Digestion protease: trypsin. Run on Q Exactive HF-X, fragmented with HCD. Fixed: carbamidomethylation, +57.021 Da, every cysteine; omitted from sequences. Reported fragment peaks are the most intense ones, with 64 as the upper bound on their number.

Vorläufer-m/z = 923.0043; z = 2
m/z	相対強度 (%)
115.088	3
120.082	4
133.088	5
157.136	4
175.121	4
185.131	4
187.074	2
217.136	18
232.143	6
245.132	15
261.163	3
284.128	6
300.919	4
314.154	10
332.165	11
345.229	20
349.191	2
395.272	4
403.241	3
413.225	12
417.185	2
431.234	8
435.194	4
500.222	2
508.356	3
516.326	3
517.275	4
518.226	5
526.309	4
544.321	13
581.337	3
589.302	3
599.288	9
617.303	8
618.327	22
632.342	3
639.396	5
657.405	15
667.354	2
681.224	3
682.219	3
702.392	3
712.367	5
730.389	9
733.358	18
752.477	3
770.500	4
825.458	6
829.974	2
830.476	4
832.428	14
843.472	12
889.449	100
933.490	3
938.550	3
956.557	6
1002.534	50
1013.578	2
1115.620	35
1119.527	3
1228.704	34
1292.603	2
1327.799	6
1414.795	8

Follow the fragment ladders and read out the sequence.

Taking the precursor at m/z 923.0043 with its charge of 2+, we get a neutral mass of 1843.994 Da.

y ions: C-terminus first, starting mass water plus a proton (19.018):
y1 175.121: +156.103 = R
y2 232.143: +57.022 = G
y3 345.229: +113.086 = L/I
y5 517.275: +172.046 = perhaps D + G (order unknown)
y6 618.327: +101.052 = T
y7 733.358: +115.031 = D
y8 832.428: +99.070 = V
y9 889.449: +57.021 = G
y10 1002.534: +113.085 = L/I
y11 1115.620: +113.086 = L/I
y12 1228.704: +113.084 = L/I
From the end of the y ladder to the whole peptide (MH+): 616.30 = an open gap

Take a proton (1.007) as the start and read the b series from the N-terminus:
b(n) 187.074: +186.067 = perhaps W, or A + D, or E + G (order unknown)
b(n) 284.128: +97.054 = P
b(n) 518.226: +234.098 = perhaps A + Y, or F + S, or H + P (order unknown)
b(n) 617.303: +99.077 = V
b(n) 730.389: +113.086 = L/I
b(n) 843.472: +113.083 = L/I
b(n) 956.557: +113.085 = L/I
b(n) 1013.578: +57.021 = G

Combined: [gap 186.067]P[gap 234.098]VLLLGVDT[gap 172.046]LGR. These steps give only the mass of each gap. Each L may be isoleucine.

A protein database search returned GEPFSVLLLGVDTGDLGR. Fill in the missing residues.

GE weighs 186.064, for the gap of 186.067.
FS weighs 234.100, for the gap of 234.098.
GD weighs 172.048, for the gap of 172.046.
The whole peptide comes to 1843.968 Da, against 1843.994 measured.

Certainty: confident, 99%
Identified fragments: {"y1": 175.121, "y2": 232.143, "y3": 345.229, "y5": 517.275, "y6": 618.327, "y7": 733.358, "y8": 832.428, "y9": 889.449, "y10": 1002.534, "y11": 1115.620, "y12": 1228.704, "y16^2": 829.974, "b2": 187.074, "b3": 284.128, "b5": 518.226, "b6": 617.303, "b7": 730.389, "b8": 843.472, "b9": 956.557, "b10": 1013.578, "b5-H2O": 500.222, "b6-H2O": 599.288, "b8-H2O": 825.458, "b9-H2O": 938.550, "a6": 589.302, "a7": 702.392, "int. PF-CO": 217.136, "int. PF": 245.132, "int. PFS-H2O": 314.154, "int. PFS": 332.165, "int. PFSV": 431.234, "int. PFSVL": 544.321, "int. PFSVLL": 657.405, "immonium F": 120.082, "y16^2 M+1": 830.476}